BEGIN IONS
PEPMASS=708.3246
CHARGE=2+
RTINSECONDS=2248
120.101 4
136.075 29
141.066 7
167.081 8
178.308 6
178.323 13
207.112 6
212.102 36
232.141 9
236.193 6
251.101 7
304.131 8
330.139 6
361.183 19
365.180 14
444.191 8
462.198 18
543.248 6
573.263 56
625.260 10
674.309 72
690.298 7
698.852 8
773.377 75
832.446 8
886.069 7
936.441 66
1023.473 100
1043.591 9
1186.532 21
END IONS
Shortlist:
1. GTAYSYVTPDQ(+0.98)GR (99%)
PTMs: deamidation on Q11
Theoretical neutral mass: 1414.6365 Da
Cleavages seen: 8 of 12
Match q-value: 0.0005
Neutral mass: 1414.635 Da
Assigned peaks: imm Y at 136.075, b2-H2O at 141.066, b3-H2O at 212.102, y2 at 232.141, YS internal at 251.101, y3 at 361.183, b5-H2O at 462.198, y5 at 573.263, b6-H2O at 625.260, y6 at 674.309, y7 at 773.377, y8 at 936.441, y9 at 1023.473, y10 at 1186.532

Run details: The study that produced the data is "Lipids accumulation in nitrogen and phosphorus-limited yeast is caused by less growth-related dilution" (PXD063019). The study covers Yarrowia lipolytica and Rhodotorula toruloides. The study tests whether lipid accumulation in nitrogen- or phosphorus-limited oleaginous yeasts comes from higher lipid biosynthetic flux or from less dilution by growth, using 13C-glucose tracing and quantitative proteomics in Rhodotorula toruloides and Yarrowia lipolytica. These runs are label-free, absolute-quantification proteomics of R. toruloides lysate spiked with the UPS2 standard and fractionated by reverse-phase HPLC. Peptides were produced with trypsin as the protease. Ions fragmented via HCD.